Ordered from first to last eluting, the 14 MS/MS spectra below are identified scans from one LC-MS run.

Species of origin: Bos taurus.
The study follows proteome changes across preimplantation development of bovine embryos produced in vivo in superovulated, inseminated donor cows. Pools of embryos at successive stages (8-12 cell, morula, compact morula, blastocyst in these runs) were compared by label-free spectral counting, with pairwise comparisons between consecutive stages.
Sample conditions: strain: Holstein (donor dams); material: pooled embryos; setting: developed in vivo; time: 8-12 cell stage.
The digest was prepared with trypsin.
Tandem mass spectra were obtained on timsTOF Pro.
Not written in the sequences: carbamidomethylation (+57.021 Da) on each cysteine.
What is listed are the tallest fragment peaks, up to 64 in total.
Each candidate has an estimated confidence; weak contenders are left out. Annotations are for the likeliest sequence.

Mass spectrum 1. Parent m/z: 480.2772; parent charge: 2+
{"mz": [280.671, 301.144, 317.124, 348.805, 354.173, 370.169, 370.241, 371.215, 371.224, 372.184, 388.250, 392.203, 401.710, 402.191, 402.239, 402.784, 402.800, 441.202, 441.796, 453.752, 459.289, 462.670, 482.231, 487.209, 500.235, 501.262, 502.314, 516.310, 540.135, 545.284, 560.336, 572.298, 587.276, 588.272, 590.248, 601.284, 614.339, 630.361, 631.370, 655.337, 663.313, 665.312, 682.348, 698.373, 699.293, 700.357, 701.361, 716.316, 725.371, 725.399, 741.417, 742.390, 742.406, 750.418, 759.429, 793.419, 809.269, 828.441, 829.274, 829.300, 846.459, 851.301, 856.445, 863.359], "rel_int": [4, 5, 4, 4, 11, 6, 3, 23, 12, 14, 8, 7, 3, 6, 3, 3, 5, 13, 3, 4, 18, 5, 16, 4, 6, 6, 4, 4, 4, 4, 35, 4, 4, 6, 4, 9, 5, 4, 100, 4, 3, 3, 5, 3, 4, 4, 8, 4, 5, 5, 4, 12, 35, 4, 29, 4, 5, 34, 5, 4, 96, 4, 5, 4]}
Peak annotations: 388.250 -> y3 +QIK | 459.289 -> y4 +A | 560.336 -> y5 +T | 280.671 -> y5(2+) | 631.370 -> y6 +A | 759.429 -> y7 +Q | 846.459 -> y8 +S | 501.262 -> b5 | 572.298 -> b6 +A | 700.357 -> b7 +Q | 370.241 -> y3-H2O | 371.224 -> y3-NH3 | 614.339 -> y6-NH3 | 741.417 -> y7-H2O | 742.406 -> y7-NH3 | 371.215 -> y7-H2O(2+) | 828.441 -> y8-H2O | 682.348 -> b7-H2O | 372.184 -> int QATA
Best match: ISQATAQIK (confident, 99%)
Modifications: none
Molecular formula: C41H74N12O14
Error: -5.1 ppm
Measured neutral mass: 958.540 Da

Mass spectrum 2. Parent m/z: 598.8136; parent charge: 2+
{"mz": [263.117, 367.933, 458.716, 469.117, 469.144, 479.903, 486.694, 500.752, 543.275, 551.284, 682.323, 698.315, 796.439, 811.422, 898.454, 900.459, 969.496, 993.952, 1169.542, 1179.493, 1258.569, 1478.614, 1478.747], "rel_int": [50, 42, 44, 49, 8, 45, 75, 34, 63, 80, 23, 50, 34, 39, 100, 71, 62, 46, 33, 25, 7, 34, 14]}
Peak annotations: 811.422 -> y7 | 898.454 -> y8 +S | 969.496 -> y9 +A
Best match: LNASLSTHPEK (probable, 90%)
Modifications: none
Molecular formula: C51H85N15O18
Error: -5.9 ppm
Measured neutral mass: 1195.613 Da

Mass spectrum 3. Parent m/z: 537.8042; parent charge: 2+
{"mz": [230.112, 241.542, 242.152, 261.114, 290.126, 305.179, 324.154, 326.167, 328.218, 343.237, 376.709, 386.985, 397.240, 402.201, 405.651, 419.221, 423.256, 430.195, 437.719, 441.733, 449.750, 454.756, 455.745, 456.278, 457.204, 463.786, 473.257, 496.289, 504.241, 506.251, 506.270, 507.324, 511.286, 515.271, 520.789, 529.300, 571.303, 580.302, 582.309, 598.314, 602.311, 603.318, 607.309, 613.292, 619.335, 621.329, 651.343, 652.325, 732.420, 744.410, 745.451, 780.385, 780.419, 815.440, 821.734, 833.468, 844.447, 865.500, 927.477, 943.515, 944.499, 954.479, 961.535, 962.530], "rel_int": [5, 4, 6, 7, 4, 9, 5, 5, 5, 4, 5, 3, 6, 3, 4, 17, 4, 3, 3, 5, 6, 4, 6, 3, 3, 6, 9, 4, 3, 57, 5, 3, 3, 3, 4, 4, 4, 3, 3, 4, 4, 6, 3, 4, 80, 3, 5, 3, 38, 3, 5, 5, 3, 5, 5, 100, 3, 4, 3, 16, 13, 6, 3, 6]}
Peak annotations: 305.179 -> y3 +SAK | 419.221 -> y4 +N | 506.251 -> y5 +S | 619.335 -> y6 +L | 732.420 -> y7 +I | 833.468 -> y8 +T | 961.535 -> y9 +Q | 456.278 -> b4 | 602.311 -> y6-NH3 | 943.515 -> y9-H2O | 944.499 -> y9-NH3 | 326.167 -> b3-NH3 | 529.300 -> parent-NH3(2+) | 230.112 -> int QT | 328.218 -> int TIL
Best match: LQTILSNSAK (confident, 99%)
Modifications: none
Molecular formula: C46H83N13O16
Error: -13.2 ppm
Measured neutral mass: 1073.594 Da

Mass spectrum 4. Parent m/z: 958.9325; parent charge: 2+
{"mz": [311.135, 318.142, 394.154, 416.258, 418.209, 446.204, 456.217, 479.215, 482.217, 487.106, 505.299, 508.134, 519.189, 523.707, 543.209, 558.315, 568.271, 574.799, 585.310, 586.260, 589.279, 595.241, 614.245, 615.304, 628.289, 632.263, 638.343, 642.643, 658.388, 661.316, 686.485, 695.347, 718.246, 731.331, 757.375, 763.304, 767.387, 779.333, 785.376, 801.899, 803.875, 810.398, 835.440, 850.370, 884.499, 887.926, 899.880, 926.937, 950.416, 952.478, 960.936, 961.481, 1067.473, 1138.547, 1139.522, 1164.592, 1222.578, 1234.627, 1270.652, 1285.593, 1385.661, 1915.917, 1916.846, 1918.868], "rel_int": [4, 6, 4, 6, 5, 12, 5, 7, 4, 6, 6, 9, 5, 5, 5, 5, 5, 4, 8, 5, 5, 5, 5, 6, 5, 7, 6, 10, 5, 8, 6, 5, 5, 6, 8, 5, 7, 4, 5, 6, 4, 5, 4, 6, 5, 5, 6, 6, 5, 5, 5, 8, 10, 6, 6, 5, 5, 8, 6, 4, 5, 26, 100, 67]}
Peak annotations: 505.299 -> y5 | 767.387 -> y7 +DF | 952.478 -> y9 +NA | 1067.473 -> y10 +D | 1138.547 -> y11 +A | 1285.593 -> y12 +F | 318.142 -> b3 +M(+15.99)GI | 446.204 -> b4 +Q | 632.263 -> b6 +DA | 779.333 -> b7 +F | 850.370 -> b8 +A | 543.209 -> b5-H2O | 568.271 -> b6-CH4SO | 614.245 -> b6-H2O | 418.209 -> a4 | 926.937 -> parent-CH4SO(2+) | 950.416 -> parent-NH3(2+) | 1916.846 -> parent
Best match: M(+15.99)GIQDAFADNADFSGLTK (probable, 90%)
Modifications: oxidation on M1
Molecular formula: C82H125N21O30S
Error: -6.1 ppm
Measured neutral mass: 1915.850 Da

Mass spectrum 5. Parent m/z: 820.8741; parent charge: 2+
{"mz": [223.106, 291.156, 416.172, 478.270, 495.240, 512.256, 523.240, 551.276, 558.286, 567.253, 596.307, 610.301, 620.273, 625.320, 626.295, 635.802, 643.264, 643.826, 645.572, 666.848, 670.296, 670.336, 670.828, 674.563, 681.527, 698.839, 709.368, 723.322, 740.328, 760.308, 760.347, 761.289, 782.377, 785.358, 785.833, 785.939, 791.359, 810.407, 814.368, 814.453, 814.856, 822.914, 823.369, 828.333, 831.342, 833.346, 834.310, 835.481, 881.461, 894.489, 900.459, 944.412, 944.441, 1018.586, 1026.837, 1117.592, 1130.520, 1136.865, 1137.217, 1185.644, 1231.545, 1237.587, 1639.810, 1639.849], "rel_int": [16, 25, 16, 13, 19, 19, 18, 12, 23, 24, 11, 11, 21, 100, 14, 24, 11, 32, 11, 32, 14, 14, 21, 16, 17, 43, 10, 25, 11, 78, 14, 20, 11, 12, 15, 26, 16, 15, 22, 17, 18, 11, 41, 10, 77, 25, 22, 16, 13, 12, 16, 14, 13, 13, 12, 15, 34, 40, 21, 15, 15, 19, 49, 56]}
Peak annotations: 760.308 -> y6 | 831.342 -> y7 +A | 416.172 -> y7(2+) | 944.441 -> y8 +L | 1130.520 -> y9 +W | 1231.545 -> y10 +T | 810.407 -> b6 | 881.461 -> b7 +A
Best match: VYFTWLAPDEEDR (probable, 90%)
Modifications: none
Molecular formula: C76H105N17O24
Error: -11.1 ppm
Measured neutral mass: 1639.734 Da

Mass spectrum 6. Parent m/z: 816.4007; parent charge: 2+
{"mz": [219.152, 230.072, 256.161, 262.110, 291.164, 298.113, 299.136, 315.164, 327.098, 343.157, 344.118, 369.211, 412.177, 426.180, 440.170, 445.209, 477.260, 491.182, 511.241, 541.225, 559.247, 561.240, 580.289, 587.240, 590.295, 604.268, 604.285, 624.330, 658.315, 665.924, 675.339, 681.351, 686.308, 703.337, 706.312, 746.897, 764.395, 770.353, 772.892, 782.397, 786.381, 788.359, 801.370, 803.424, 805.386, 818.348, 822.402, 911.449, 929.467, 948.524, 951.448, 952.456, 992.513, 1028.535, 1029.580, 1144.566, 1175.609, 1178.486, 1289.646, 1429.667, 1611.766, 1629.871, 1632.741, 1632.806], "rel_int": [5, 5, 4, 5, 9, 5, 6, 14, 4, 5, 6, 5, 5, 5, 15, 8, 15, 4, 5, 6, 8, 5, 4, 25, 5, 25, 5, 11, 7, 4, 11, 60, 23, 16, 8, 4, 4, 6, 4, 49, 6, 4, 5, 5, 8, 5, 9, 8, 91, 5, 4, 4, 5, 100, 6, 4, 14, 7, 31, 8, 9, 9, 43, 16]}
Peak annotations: 291.164 -> y3 +SGK | 477.260 -> y5 +SV | 624.330 -> y6 +F | 681.351 -> y7 +G | 782.397 -> y8 +T | 929.467 -> y9 +F | 1028.535 -> y10 +V | 1175.609 -> y11 +F | 1289.646 -> y12 +N | 230.072 -> b3 +GGD | 343.157 -> b4 +I | 604.268 -> b6 +NF | 703.337 -> b7 +V | 951.448 -> b9 +FT | 764.395 -> y8-H2O | 911.449 -> y9-H2O | 440.170 -> b5-NH3 | 587.240 -> b6-NH3 | 686.308 -> b7-NH3 | 315.164 -> a4 | 675.339 -> a7 | 952.456 -> b9 M+1
Best match: GGDINFVFTGFSVSGK (confident, 99%)
Modifications: none
Molecular formula: C75H110N18O23
Error: -7.5 ppm
Measured neutral mass: 1630.787 Da

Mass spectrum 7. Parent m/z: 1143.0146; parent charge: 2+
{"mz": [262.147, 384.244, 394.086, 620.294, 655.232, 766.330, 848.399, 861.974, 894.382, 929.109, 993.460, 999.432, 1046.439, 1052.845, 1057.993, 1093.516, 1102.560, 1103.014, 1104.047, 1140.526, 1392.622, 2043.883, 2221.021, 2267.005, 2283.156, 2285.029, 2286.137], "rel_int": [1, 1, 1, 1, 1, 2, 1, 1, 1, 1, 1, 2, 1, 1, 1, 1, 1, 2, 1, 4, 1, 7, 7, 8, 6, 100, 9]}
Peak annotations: 262.147 -> y2 +SR | 766.330 -> y6 | 894.382 -> y7 +Q | 993.460 -> y8 +V | 1140.526 -> y9 +F | 620.294 -> y10(2+) +V | 2043.883 -> y17 | 1046.439 -> b9 | 2285.029 -> parent
Best match: LQGM(+15.99)ENLEDVFVQM(+15.99)LDESR (probable, 90%)
Modifications: oxidation on M4 and oxidation on M14
Molecular formula: C95H153N25O36S2
Error: -9.0 ppm
Measured neutral mass: 2284.015 Da

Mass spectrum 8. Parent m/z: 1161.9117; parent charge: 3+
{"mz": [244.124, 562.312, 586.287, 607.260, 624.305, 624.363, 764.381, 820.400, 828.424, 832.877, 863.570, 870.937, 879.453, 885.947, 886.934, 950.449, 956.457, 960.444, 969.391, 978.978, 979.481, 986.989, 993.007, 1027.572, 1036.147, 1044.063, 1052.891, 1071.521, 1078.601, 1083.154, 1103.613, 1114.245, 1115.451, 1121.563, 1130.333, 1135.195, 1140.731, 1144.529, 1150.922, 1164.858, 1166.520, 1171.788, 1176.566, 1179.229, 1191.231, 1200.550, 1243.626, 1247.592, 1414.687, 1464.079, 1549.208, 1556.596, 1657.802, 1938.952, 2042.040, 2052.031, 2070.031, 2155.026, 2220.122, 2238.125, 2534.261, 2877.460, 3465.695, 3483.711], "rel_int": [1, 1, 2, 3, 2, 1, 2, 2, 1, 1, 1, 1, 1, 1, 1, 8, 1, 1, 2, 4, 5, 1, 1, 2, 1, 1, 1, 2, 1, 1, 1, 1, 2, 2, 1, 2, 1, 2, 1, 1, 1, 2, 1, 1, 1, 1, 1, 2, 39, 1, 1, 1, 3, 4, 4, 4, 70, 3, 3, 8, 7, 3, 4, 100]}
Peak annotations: 607.260 -> y5 | 950.449 -> y8 +PFV | 1414.687 -> y13 | 764.381 -> y14(2+) +I | 1121.563 -> y21(2+) | 586.287 -> b5 | 1657.802 -> b16 | 885.947 -> b17(2+) +L | 978.978 -> b19(2+) +GE | 2070.031 -> b20 +I | 2238.125 -> b22 +PA | 2534.261 -> b25 +PAQ | 2877.460 -> b28 +PFV | 820.400 -> b16-H2O(2+) | 1938.952 -> b19-H2O | 2052.031 -> b20-H2O | 2220.122 -> b22-H2O | 2042.040 -> a20 | 3483.711 -> parent | 979.481 -> b19(2+) M+1
Best match: SYVHVENVSGAVSQLSLGEIPAPAQPFVSSEER (probable, 90%)
Modifications: none
Molecular formula: C153H239N41O52
Error: -5.3 ppm
Measured neutral mass: 3482.713 Da

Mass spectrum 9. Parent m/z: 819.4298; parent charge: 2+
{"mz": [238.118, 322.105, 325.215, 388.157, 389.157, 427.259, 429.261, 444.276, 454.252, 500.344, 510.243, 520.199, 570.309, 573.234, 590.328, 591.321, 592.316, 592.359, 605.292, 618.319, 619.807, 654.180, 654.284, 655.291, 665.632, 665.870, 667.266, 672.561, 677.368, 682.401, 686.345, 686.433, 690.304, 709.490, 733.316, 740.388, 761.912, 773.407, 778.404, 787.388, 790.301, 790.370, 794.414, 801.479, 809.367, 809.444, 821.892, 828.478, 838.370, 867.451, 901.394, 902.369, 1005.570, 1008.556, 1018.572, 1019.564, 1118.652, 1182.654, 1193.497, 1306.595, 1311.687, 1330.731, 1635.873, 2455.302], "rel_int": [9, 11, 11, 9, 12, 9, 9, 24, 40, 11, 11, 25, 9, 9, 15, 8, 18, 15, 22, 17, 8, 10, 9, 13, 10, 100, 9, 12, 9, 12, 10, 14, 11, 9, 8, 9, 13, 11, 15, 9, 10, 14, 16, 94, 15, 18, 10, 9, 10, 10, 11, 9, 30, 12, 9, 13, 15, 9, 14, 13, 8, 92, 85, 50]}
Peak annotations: 444.276 -> y4 | 801.479 -> y7 +PLF | 1005.570 -> y9 +GF | 1118.652 -> y10 +L | 1330.731 -> y12 +PD | 665.870 -> y12(2+) | 520.199 -> b5 | 690.304 -> b7 +LG
Best match: SGYPDLGFPLFPLSK (probable, 90%)
Modifications: none
Molecular formula: C80H116N16O21
Error: -3.1 ppm
Measured neutral mass: 1636.845 Da

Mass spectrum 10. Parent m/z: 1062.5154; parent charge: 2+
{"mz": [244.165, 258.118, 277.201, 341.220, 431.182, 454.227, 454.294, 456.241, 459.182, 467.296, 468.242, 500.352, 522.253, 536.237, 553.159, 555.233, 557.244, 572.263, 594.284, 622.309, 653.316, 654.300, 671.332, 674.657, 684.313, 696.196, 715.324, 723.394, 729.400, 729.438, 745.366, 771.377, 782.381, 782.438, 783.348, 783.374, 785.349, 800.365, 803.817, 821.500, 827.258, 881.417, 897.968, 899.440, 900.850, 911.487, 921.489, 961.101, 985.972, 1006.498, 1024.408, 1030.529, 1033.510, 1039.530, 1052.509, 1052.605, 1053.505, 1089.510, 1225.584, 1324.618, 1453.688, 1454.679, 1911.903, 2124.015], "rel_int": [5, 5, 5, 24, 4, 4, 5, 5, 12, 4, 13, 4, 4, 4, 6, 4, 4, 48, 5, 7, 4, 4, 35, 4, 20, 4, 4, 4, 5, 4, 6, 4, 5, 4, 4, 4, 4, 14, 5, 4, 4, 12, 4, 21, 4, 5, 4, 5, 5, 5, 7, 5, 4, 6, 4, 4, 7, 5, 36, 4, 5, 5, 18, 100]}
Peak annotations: 468.242 -> y4 | 684.313 -> y6 +SE | 1039.530 -> y9 +ELI | 1225.584 -> y11 +GE | 1453.688 -> y13 +EV | 459.182 -> b4 | 572.263 -> b5 +I | 671.332 -> b6 +V | 800.365 -> b7 +E | 899.440 -> b8 +V | 555.233 -> b5-NH3 | 653.316 -> b6-H2O | 654.300 -> b6-NH3 | 783.348 -> b7-NH3 | 431.182 -> a4 | 1053.505 -> parent-H2O(2+) | 2124.015 -> parent | 1454.679 -> y13 M+1
Best match: NSEQIVEVGEELISEYASK (probable, 90%)
Modifications: none
Molecular formula: C91H146N22O36
Error: -5.1 ppm
Measured neutral mass: 2123.016 Da

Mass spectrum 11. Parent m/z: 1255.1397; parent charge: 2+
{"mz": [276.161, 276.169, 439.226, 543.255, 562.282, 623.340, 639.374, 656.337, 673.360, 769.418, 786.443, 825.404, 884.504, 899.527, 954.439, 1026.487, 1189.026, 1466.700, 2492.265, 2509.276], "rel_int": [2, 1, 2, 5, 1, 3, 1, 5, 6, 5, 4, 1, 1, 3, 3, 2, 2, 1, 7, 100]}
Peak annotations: 276.161 -> y2 +TR | 439.226 -> y3 +Y | 623.340 -> y5 +LA | 825.404 -> y7 +SD | 954.439 -> y8 +E | 1466.700 -> y13 | 673.360 -> b6 | 786.443 -> b7 +I | 899.527 -> b8 +L | 543.255 -> b5-NH3 | 656.337 -> b6-NH3 | 769.418 -> b7-NH3 | 2509.276 -> parent
Best match: QFGNILILSGDVNLAESDLAYTR (probable, 90%)
Modifications: none
Molecular formula: C111H177N29O37
Error: -8.4 ppm
Measured neutral mass: 2508.265 Da

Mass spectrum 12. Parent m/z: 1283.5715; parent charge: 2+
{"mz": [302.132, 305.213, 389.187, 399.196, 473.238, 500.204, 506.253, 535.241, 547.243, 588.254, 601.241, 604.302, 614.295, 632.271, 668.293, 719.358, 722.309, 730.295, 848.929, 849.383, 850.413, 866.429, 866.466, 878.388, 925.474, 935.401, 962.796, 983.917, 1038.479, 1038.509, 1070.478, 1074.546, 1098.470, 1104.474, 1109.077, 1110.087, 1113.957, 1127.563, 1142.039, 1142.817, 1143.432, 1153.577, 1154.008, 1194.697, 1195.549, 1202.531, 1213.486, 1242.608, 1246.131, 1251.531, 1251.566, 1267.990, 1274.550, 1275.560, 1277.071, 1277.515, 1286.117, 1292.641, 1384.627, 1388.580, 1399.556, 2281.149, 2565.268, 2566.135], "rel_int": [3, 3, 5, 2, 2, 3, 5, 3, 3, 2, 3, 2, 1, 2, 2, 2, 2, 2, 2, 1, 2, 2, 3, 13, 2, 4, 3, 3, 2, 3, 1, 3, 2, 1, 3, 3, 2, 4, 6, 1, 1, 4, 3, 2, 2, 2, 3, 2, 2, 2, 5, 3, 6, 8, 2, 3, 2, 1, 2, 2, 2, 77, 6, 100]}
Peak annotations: 506.253 -> y4 | 719.358 -> y6 +VN | 866.429 -> y7 +F | 1038.479 -> y9 +GD | 389.187 -> b3 +IM(+15.99)Q | 878.388 -> b8 | 935.401 -> b9 +G | 1098.470 -> b10 +Y | 1213.486 -> b11 +D | 632.271 -> b6-H2O | 1251.566 -> parent-CH4SO(2+) | 1274.550 -> parent-H2O(2+)
Best match: IM(+15.99)QSSSEVGYDAMLGDFVNMVEK (probable, 90%)
Modifications: oxidation on M2
Molecular formula: C109H172N26O39S3
Error: -5.9 ppm
Measured neutral mass: 2565.128 Da

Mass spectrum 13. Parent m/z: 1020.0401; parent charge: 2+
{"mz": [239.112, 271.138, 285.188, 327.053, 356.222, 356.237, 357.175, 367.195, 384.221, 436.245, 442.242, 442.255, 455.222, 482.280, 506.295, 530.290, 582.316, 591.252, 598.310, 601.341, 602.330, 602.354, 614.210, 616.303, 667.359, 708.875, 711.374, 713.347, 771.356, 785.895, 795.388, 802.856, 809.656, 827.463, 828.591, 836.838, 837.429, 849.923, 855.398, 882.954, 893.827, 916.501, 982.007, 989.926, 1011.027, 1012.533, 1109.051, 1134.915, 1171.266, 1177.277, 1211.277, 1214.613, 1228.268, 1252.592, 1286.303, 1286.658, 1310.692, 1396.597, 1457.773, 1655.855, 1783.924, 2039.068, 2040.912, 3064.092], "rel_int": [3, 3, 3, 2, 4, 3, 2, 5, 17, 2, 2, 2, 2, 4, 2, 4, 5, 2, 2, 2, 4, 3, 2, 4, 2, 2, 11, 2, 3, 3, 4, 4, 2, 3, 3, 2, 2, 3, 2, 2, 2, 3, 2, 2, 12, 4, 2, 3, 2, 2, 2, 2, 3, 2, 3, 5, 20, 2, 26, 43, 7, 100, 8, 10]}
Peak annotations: 367.195 -> y3 +YGK | 827.463 -> y7 | 1310.692 -> y12 | 1457.773 -> y13 +F | 1655.855 -> y15 +PT | 1783.924 -> y16 +Q | 384.221 -> b4 | 582.316 -> b6 +PT | 598.310 -> y11-H2O(2+) | 711.374 -> b7-H2O | 1011.027 -> parent-H2O(2+) | 2039.068 -> parent | 271.138 -> int AAQ
Best match: LAAQPTFPEGSLFSLLYGK (probable, 90%)
Modifications: none
Molecular formula: C97H147N21O27
Error: -5.8 ppm
Measured neutral mass: 2038.066 Da

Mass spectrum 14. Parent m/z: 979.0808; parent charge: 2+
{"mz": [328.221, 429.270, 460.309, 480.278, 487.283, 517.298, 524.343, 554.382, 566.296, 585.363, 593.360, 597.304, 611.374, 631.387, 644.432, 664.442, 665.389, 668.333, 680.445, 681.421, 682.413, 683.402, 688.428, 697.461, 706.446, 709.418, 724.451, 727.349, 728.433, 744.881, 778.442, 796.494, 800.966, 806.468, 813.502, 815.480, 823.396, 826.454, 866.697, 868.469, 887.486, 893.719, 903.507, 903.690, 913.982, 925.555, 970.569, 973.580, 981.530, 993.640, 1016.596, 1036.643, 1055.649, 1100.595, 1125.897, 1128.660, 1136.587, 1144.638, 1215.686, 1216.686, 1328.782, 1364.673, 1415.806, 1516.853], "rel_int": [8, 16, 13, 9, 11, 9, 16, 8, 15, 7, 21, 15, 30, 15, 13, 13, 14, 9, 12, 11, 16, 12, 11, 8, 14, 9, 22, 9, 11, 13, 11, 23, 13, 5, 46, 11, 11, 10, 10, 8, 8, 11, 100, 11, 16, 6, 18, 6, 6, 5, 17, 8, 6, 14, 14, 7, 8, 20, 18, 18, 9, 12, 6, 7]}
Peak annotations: 460.309 -> y4 | 903.507 -> y8 | 1016.596 -> y9 +L | 1144.638 -> y10 +Q | 1215.686 -> y11 +A | 1328.782 -> y12 +L | 1415.806 -> y13 +S | 1516.853 -> y14 +T | 815.480 -> y15(2+) +I | 328.221 -> b3 +ITL | 813.502 -> b8 | 806.468 -> y15-H2O(2+) | 524.343 -> b5-H2O | 611.374 -> b6-H2O | 724.451 -> b7-H2O | 1036.643 -> b10-H2O | 970.569 -> parent-NH3(2+) | 429.270 -> int TLIT | 1216.686 -> y11 M+1
Best match: ITLITSLAQLTDNLTVLK (confident, 99%)
Modifications: none
Molecular formula: C88H157N21O28
Error: -1.9 ppm
Measured neutral mass: 1956.147 Da